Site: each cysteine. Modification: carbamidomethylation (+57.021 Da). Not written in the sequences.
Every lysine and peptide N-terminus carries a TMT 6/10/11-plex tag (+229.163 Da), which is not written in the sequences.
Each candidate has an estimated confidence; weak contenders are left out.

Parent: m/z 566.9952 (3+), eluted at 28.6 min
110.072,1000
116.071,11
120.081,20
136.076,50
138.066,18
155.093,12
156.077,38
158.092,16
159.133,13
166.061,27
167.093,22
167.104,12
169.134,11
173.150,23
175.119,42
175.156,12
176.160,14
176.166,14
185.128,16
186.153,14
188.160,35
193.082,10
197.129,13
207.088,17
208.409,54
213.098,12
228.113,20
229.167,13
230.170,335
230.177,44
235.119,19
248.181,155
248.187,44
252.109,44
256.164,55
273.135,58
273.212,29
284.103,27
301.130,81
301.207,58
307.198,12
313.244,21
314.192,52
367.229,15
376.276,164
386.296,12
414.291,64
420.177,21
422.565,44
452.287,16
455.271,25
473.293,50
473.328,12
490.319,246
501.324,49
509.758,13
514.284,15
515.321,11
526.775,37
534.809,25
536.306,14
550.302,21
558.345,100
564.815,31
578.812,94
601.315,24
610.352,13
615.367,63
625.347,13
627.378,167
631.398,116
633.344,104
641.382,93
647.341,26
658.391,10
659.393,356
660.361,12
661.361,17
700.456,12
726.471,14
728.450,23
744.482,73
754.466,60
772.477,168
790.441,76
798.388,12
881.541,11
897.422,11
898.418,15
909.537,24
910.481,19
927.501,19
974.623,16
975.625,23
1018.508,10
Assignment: ALSGTIHYHNK
Chance of being right: 99%
Mods: only the fixed ones | Precursor error: +1.1 ppm | Share of listed intensity explained: 69% | Bond coverage: 10 of 10 | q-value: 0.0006 | Protein match: Glycerol-3-phosphate acyltransferase 3 (GPAT3, Q53EU6) | Protein positions: 205-215 | Neutral mass: 1697.964 Da | Order not shown by the fragments: none
Annotation: y1 = 376.276, y2 = 490.319, y3 = 627.378, y3(2+) = 314.192, y4 = 790.441, y5 = 927.501, b1 = 301.207, b2 = 414.291, b3 = 501.324, b4 = 558.345, b5 = 659.393, b6 = 772.477, b7 = 909.537, b7(2+) = 455.271, y2-NH3 = 473.293, y3-NH3 = 610.352, y5-NH3 = 910.481, b5-H2O = 641.382, b6-H2O = 754.466, a1 = 273.212, a2 = 386.296, a3 = 473.328, a5 = 631.398, a6 = 744.482, a7 = 881.541, internal-HN = 252.109, internal-HY-CO = 273.135, internal-HY = 301.130, imm H = 110.072, imm Y = 136.076, tag ion = 230.170

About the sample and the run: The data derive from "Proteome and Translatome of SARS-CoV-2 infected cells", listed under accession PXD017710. The sample was sourced from Homo sapiens. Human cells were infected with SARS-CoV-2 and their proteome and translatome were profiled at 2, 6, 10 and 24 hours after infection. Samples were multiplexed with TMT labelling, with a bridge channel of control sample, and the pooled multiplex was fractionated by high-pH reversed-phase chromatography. The sample: run type: fraction series; material: cells; fraction: 8. Proteins were digested with trypsin. Precursors were fragmented using HCD; instrument: Q Exactive HF.